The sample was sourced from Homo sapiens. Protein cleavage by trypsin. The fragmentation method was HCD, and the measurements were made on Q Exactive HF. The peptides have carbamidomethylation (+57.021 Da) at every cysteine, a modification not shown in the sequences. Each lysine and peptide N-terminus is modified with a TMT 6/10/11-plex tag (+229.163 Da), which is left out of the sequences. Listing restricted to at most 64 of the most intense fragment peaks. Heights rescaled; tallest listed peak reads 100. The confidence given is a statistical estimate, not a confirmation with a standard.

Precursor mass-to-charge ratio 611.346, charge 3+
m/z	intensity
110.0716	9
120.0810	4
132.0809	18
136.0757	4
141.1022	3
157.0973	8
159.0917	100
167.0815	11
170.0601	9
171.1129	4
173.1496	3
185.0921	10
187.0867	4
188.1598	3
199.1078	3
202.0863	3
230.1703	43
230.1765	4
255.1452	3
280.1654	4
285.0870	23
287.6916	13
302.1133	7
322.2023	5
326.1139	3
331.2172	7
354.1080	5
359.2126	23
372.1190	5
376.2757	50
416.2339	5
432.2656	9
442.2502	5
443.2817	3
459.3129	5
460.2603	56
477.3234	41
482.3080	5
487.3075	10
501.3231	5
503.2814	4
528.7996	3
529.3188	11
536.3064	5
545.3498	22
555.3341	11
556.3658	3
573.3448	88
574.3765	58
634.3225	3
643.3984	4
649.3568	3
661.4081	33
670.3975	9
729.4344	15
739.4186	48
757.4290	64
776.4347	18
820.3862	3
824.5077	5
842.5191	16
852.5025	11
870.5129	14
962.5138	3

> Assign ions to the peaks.
ion	m/z
y1	376.2757
y2	477.3234
y3	574.3765
y3^2	287.6916
y4	661.4081
y5	776.4347
y6	962.5138
b1	359.2126
b2	460.2603
b3	573.3448
b4	670.3975
b5	757.4290
b6	870.5129
y2-18	459.3129
y3-18	556.3658
y4-18	643.3984
y4-18^2	322.2023
b2-18	442.2502
b3-18	555.3341
b5-18	739.4186
b6-18	852.5025
a1	331.2172
a2	432.2656
a3	545.3498
a5	729.4344
a6	842.5191
int. PS-28	157.0973
int. PS-18	167.0815
int. PT-28	171.1129
int. PS	185.0921
int. PT	199.1078
int. WD	302.1133
imm. W	159.0917
cleaved tag	230.1703

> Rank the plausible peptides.
ETLPSIWDSPTK, 99%

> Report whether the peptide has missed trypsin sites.
None were missed.

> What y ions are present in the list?
y1, y2, y3, y4, y5 and y6.